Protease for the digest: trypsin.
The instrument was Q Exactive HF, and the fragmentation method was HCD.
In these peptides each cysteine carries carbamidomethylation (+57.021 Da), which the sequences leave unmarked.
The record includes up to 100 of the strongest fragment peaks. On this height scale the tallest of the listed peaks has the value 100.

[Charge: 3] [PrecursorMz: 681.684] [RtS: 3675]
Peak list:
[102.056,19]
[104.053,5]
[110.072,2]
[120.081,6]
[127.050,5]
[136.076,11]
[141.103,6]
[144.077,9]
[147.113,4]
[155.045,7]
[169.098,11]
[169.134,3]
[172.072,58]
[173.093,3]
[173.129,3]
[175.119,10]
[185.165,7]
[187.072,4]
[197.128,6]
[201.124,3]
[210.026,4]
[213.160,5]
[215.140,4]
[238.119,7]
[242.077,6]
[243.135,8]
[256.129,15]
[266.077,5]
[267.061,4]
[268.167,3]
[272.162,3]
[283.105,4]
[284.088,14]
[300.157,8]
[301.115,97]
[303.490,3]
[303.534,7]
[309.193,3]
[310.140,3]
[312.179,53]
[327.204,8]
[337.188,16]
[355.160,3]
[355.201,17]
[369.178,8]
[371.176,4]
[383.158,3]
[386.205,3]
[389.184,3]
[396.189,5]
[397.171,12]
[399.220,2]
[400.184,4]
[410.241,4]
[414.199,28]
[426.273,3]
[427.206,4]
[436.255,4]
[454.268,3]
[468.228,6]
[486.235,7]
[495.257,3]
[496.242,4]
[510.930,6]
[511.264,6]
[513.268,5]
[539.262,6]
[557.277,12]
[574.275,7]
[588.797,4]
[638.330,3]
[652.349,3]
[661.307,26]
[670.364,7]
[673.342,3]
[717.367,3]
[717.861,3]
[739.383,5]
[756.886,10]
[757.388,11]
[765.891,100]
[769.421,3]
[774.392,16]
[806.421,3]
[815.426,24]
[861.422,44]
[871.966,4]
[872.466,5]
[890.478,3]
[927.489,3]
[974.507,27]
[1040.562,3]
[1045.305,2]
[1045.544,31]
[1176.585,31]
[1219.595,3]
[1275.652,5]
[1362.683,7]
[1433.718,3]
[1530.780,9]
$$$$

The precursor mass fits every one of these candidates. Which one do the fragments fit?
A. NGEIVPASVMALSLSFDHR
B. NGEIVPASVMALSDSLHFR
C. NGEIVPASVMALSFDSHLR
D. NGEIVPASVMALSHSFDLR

A. Matches (b and y ions) = 24 for A, 20 for B, 20 for C and 20 for D.

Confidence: very high, 99%
Fragment annotation: imm(E) 102.056; imm(M) 104.053; imm(H) 110.072; imm(F) 120.081; internal PA-CO 141.103; a2 144.077; b2-NH3 155.045; internal PA 169.098; internal VP-CO 169.134; b2 172.072; internal LS-CO 173.129; y1 175.119; internal IV-CO 185.165; internal GE 187.072; internal VP 197.128; internal LS 201.124; internal IV 213.160; internal EI-CO 215.140; internal PAS-H2O 238.119; internal EI 243.135; internal PAS 256.129; internal VPA 268.167; internal ALS 272.162; b3-H2O 283.105; b3-NH3 284.088; internal GEI 300.157; b3 301.115; y2 312.179; internal VPAS 355.201; a4 386.205; internal ASVM 389.184; b4-H2O 396.189; b4-NH3 397.171; b4 414.199; y3 427.206; internal PASVM 486.235; b5-H2O 495.257; b5-NH3 496.242; b5 513.268; internal PASVMA 557.277; y4 574.275; y10++ 588.797; y11++ 638.330; y5 661.307; y13++ 717.367; y14-H2O++ 756.886; y14-H2O++ isotope 757.388; y14++ 765.891; y6 774.392; y15-H2O++ 806.421; y15++ 815.426; y7 861.422; y16++ 871.966; y16++ isotope 872.466; y17-H2O++ 927.489; y8 974.507; y9 1045.544; y10 1176.585; y11 1275.652; y12 1362.683; y13 1433.718; y14 1530.780